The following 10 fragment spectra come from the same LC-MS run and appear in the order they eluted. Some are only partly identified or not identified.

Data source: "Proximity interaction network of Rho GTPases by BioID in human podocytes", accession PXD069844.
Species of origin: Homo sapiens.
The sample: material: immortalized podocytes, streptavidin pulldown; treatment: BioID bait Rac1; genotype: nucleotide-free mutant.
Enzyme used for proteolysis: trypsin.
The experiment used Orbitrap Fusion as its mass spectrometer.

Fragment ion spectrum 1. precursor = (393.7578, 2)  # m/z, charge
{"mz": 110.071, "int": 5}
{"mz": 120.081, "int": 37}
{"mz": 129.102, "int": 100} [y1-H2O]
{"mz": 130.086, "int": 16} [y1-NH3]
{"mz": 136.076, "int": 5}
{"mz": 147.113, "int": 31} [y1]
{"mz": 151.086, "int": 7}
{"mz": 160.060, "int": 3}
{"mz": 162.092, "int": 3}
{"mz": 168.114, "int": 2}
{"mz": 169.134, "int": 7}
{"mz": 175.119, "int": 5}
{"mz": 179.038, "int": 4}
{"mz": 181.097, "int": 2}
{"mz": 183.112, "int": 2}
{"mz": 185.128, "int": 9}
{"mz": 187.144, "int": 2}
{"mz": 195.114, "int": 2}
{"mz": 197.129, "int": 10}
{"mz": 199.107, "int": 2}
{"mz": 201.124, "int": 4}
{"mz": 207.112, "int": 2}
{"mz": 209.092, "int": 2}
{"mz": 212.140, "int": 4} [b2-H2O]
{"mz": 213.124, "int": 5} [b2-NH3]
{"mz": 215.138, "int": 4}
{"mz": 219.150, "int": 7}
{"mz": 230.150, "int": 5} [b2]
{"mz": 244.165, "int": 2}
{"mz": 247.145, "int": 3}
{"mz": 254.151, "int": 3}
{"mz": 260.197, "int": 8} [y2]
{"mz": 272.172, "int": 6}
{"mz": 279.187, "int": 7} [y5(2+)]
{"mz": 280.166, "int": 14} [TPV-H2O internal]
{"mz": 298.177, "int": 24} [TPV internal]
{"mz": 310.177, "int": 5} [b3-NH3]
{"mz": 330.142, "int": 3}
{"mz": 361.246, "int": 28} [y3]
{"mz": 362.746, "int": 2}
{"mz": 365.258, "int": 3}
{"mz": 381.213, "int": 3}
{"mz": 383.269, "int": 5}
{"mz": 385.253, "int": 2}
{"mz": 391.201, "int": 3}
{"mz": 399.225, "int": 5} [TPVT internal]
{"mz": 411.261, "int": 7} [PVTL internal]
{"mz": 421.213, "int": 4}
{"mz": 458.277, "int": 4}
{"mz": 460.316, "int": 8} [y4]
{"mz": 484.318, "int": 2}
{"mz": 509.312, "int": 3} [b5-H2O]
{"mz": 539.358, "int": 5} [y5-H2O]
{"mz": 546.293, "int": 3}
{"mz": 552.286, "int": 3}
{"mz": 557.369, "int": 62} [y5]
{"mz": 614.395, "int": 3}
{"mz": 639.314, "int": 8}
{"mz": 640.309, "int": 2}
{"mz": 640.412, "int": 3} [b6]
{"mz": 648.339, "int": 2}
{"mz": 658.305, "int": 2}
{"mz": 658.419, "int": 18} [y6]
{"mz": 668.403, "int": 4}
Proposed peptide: KTPVTLK - near certain, 99%
Error: -0.1 ppm
Share of listed intensity explained: 64%
Taxon: Homo sapiens

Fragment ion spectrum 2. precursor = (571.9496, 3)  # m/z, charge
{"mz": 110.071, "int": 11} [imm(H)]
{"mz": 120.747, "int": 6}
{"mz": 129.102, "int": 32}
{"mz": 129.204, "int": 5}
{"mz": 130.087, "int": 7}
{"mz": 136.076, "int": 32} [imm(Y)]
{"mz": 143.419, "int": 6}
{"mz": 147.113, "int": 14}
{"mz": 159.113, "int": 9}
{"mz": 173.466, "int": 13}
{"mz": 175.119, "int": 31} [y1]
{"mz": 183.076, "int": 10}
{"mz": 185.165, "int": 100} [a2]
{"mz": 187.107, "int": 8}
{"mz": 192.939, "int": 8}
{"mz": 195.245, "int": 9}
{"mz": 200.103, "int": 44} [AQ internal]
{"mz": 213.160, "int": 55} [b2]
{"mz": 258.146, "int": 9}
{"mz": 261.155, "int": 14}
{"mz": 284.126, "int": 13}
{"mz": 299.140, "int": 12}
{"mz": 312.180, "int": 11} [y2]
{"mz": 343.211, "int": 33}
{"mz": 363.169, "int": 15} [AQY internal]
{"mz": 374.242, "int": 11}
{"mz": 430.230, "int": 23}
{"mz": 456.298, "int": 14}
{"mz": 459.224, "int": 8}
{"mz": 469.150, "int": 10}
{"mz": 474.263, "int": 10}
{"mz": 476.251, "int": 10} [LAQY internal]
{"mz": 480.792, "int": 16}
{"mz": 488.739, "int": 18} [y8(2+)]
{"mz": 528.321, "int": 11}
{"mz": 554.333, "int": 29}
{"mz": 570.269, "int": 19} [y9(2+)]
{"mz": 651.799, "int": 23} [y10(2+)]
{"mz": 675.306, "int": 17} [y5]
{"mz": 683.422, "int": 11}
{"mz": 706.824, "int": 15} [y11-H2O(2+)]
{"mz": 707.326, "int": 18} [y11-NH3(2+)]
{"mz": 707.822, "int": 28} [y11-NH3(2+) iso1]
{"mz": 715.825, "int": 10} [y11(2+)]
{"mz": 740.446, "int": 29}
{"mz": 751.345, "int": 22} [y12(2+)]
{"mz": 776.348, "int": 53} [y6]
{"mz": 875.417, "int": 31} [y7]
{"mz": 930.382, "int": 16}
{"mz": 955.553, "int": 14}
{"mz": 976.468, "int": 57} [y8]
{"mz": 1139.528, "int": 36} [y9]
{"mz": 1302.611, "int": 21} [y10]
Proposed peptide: VLAQYYTVTD[Dehydrated]EHHR - likely, 65%; else VLAQYYTVTDE[Dehydrated]HHR - long shot, 15%; else VLAQYYTVT[Dehydrated]DEHHR - long shot, 5%
Taxon: Homo sapiens

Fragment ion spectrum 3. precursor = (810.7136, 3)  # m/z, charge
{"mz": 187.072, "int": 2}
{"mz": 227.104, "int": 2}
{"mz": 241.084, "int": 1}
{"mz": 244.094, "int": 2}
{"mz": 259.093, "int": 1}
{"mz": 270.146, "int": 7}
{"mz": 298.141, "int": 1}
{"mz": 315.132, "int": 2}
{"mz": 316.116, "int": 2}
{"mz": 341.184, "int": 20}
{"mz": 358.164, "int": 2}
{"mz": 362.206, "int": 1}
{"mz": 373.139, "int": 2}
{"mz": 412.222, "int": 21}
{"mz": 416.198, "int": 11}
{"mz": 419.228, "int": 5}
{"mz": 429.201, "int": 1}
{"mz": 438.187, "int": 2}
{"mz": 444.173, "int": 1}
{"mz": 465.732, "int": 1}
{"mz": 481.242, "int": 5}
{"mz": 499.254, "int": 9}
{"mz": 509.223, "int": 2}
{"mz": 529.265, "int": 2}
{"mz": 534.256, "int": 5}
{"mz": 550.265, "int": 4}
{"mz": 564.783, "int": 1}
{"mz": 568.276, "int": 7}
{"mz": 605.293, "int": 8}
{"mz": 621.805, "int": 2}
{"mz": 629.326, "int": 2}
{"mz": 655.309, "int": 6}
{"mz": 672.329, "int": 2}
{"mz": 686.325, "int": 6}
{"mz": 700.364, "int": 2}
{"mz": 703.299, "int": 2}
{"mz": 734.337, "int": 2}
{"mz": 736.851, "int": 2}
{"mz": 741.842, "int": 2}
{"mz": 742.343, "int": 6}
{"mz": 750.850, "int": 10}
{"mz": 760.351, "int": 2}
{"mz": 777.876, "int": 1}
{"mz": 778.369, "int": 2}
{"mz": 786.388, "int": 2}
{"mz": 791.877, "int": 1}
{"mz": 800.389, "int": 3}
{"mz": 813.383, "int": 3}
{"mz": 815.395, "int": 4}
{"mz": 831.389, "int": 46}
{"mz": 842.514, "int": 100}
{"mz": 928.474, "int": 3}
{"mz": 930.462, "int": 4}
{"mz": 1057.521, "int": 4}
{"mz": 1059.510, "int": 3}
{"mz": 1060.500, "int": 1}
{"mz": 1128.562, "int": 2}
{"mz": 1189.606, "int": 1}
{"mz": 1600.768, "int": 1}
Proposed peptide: not identified

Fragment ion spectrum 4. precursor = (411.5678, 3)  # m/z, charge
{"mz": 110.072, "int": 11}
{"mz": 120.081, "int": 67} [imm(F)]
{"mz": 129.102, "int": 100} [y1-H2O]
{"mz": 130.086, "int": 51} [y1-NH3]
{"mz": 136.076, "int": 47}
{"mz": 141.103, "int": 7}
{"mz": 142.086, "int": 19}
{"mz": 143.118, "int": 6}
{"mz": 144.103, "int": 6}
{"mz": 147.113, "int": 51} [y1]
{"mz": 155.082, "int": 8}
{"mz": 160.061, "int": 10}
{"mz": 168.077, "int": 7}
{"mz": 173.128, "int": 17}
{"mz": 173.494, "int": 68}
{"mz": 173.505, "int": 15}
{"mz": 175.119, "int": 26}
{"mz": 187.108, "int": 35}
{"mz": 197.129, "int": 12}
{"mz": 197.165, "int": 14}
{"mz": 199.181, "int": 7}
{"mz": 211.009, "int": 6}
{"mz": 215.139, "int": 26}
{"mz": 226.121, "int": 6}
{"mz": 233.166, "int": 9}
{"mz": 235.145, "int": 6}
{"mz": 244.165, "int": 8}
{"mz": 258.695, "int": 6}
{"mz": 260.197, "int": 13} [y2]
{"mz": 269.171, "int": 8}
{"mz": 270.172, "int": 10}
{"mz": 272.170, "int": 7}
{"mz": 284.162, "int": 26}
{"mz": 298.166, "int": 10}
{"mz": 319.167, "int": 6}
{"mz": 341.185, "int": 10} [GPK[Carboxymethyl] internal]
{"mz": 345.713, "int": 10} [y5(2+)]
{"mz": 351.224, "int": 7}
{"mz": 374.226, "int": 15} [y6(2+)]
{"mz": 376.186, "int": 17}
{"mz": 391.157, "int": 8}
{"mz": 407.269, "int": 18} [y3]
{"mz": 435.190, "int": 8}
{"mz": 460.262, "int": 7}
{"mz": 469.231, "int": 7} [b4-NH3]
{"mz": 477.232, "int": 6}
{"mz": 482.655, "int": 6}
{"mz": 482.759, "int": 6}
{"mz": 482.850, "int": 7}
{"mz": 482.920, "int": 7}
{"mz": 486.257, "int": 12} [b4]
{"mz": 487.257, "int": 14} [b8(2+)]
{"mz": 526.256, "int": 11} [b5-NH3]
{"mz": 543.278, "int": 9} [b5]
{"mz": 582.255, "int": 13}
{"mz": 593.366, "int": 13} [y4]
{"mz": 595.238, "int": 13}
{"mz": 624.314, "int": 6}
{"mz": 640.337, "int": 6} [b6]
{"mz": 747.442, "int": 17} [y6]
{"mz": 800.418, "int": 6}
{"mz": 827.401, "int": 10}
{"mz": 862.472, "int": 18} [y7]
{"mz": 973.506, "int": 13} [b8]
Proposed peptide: KLEDGPK[Carboxymethyl]FLK - likely, 75%; else something unlisted - long shot, 25%

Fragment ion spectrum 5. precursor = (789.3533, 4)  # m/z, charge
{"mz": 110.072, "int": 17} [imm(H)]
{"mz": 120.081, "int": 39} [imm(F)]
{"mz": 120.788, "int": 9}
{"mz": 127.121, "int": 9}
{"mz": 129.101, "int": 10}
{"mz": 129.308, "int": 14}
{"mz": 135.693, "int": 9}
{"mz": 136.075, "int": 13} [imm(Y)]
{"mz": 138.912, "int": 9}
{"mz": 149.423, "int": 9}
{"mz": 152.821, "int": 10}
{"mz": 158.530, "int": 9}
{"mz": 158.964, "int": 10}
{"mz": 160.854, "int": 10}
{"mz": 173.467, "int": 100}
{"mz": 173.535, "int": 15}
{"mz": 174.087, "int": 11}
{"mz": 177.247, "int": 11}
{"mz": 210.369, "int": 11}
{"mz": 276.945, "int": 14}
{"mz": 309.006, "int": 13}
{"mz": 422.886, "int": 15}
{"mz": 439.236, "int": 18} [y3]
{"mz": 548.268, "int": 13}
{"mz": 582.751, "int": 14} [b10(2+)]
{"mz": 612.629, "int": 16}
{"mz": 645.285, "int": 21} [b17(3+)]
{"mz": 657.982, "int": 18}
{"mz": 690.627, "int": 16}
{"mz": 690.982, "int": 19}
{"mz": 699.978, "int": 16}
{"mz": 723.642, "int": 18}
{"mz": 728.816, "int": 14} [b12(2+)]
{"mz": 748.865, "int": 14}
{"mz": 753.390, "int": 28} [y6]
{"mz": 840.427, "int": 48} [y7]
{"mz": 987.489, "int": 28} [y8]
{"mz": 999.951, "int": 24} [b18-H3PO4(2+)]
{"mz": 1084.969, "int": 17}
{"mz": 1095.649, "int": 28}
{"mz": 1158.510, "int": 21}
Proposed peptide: RLSTEHS[Phospho]SVSEYHPADGYAFSSNIYTR - long shot, 20%; else RLS[Phospho]TEHSSVSEYHPADGYAFSSNIYTR - long shot, 20%; else RLSTEHSS[Phospho]VSEYHPADGYAFSSNIYTR - long shot, 15%; else RLSTEHSSVS[Phospho]EYHPADGYAFSSNIYTR - long shot, 15%; else something unlisted - long shot, 30%

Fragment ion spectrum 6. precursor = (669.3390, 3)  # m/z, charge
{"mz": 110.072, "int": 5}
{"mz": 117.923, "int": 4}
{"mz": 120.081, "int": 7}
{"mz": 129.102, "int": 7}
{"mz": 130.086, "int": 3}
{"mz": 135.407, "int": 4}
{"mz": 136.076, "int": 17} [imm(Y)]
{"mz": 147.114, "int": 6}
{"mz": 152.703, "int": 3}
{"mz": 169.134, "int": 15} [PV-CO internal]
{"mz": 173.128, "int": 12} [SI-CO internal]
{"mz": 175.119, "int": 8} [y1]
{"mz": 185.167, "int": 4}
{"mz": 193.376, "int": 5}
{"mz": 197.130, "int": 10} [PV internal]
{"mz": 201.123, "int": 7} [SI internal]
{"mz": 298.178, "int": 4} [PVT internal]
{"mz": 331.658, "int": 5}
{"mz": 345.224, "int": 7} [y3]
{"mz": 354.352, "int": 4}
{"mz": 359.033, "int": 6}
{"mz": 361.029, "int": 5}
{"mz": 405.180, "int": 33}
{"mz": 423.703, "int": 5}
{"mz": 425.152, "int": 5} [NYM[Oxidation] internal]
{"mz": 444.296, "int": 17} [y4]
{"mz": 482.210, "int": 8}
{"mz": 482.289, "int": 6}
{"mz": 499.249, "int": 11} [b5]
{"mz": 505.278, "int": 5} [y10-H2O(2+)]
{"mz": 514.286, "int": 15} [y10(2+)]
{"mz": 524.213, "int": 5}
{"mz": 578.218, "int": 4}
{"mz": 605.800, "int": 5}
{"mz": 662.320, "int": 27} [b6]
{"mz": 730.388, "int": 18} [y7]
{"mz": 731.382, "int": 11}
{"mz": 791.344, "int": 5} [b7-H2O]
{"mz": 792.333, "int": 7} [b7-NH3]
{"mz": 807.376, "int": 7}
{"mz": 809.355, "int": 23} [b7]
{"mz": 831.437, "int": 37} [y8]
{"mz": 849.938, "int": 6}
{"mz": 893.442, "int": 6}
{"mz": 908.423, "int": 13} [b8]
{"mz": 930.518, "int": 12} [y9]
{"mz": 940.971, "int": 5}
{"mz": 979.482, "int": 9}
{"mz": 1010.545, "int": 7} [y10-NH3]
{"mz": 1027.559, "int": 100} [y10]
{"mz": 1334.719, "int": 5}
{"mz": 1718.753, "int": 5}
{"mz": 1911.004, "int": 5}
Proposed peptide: PSSINYM[Oxidation]VAPVTGNDVGIR - near certain, 99%
Error: +0.6 ppm
Share of listed intensity explained: 66%
Taxon: Homo sapiens

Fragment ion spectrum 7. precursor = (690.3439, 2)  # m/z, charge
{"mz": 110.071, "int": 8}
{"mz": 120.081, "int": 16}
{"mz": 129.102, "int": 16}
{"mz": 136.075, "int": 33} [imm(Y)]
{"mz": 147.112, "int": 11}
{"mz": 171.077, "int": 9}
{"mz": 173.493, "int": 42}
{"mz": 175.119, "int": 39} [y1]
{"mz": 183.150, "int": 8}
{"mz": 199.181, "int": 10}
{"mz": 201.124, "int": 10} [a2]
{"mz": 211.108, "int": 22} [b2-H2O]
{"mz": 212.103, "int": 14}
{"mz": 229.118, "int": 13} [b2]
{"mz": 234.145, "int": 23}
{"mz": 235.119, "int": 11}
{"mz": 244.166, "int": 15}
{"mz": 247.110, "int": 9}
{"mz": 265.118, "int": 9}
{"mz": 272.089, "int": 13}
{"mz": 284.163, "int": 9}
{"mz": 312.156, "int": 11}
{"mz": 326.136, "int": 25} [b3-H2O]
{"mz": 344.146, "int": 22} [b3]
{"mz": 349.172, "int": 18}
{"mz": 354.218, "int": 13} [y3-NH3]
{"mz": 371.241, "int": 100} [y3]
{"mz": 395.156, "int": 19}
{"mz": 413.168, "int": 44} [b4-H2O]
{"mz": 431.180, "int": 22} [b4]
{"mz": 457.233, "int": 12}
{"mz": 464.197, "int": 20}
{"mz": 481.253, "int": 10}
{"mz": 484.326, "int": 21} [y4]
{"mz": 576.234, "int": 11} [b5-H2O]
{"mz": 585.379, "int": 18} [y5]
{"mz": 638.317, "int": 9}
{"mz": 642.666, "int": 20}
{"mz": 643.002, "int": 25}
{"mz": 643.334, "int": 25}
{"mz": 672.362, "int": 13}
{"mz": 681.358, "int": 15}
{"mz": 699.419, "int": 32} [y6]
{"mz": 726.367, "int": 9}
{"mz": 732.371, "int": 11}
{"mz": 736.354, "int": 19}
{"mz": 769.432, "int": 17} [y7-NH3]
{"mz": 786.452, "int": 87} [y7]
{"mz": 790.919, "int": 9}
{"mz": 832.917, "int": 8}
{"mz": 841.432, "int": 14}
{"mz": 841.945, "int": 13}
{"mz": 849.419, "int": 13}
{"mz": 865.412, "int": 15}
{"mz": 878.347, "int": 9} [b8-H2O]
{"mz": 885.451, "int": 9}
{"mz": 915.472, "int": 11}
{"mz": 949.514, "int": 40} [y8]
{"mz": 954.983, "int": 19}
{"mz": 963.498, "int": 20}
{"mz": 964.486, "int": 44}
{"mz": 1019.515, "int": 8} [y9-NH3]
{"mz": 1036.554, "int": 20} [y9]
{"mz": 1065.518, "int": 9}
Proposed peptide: [Formyl]-LSDSYSNTLPVR - very likely, 90%
Error: +0.3 ppm
Share of listed intensity explained: 49%
Taxon: Homo sapiens

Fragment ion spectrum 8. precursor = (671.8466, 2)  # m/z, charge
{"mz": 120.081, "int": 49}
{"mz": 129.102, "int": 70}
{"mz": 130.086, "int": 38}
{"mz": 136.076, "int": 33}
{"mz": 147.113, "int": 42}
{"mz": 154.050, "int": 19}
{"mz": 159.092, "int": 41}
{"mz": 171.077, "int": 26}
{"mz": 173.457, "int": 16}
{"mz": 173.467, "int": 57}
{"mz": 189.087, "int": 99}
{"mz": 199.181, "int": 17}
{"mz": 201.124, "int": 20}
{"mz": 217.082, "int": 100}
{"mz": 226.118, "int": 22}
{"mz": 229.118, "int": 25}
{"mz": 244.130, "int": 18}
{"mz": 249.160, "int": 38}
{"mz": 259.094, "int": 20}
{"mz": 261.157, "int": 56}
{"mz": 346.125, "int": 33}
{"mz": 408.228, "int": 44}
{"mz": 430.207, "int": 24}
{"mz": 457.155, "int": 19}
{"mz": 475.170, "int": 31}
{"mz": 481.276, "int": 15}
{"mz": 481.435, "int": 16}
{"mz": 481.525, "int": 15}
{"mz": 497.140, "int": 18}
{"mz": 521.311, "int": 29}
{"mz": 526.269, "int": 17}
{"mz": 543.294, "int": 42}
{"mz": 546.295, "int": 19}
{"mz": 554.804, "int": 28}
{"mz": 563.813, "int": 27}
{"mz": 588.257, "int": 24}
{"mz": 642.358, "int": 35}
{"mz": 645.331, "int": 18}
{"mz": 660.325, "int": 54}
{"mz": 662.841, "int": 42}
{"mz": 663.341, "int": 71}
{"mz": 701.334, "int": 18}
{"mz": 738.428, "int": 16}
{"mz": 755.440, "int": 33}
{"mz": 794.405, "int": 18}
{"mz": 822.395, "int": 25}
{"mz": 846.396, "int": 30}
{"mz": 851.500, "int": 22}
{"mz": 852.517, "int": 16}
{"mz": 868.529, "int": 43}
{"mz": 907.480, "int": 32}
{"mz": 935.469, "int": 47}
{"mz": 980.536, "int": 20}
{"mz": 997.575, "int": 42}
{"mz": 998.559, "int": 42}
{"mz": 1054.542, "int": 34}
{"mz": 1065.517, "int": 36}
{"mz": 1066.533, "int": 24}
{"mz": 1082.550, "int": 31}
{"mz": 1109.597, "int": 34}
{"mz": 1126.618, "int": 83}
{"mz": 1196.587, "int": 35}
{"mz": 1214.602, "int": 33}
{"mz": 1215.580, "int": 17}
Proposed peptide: no reliable match

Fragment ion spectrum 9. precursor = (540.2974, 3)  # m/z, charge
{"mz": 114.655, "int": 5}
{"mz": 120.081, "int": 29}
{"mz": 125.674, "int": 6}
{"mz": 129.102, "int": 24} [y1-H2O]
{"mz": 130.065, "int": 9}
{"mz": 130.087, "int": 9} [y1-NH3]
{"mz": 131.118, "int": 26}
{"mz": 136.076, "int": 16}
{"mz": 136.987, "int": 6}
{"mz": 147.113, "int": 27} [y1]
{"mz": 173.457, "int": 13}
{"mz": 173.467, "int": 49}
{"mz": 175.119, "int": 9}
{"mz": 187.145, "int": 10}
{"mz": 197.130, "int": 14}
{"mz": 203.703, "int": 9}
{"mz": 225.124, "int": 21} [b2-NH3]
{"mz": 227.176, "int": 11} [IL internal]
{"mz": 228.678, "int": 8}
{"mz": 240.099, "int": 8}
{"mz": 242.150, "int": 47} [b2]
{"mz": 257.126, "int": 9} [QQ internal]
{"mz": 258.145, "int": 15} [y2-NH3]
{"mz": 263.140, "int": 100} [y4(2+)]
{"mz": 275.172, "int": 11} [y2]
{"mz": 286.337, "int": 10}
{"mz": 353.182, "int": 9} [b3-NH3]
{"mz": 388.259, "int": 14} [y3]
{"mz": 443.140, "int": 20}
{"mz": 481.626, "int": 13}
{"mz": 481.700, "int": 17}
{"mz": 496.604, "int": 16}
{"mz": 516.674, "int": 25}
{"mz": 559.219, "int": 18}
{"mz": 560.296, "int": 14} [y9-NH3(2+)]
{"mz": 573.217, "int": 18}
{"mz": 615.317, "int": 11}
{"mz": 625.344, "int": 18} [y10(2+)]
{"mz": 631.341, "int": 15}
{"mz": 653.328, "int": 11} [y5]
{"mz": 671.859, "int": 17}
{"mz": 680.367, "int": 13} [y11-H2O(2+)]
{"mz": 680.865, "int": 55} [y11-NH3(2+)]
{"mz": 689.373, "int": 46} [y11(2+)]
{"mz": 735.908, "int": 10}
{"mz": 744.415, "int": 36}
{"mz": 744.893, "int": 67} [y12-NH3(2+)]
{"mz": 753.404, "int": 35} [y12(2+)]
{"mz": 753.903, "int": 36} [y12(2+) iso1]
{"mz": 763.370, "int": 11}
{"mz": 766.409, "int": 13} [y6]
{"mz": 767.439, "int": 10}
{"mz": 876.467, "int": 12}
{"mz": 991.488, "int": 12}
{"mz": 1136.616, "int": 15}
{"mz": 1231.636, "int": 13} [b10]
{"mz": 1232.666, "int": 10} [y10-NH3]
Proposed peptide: IQQLQEILQDLQK and a sodium ion in place of a proton (+21.982 Da), position not fixed by the fragments - very likely, 90%
Taxon: Homo sapiens

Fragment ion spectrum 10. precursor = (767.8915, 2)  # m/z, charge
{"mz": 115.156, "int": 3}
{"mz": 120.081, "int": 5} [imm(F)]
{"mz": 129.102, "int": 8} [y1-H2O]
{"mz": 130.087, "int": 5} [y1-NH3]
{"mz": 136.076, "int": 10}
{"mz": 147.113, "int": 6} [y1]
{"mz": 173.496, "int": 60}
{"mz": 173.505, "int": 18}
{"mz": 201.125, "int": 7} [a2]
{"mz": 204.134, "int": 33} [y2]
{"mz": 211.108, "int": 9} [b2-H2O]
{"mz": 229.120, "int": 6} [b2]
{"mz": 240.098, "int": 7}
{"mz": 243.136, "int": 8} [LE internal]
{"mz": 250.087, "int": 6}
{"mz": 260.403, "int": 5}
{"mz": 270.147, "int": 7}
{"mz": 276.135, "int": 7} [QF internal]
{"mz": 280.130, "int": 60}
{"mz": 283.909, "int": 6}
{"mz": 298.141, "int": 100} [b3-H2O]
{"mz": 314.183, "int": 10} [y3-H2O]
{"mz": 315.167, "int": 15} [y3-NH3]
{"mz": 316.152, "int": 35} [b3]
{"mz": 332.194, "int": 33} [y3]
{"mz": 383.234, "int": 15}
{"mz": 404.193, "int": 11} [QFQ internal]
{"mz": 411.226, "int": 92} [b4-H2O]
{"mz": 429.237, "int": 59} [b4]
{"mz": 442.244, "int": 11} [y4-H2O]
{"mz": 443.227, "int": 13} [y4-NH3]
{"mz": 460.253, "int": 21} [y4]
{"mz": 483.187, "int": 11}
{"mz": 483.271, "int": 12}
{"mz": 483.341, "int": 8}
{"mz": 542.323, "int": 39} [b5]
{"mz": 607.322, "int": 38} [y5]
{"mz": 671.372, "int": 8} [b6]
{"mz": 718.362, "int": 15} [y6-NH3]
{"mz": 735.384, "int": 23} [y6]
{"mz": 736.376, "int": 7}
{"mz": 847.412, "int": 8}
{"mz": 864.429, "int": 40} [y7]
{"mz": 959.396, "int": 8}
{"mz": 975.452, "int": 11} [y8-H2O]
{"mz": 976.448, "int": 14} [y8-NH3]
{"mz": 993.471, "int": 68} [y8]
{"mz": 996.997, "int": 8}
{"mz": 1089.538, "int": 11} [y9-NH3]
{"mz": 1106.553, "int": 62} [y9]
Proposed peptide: [Formyl]-ISSLLEEQFQQGK - very likely, 90%
Error: +0.6 ppm
Share of listed intensity explained: 76%
Taxon: Homo sapiens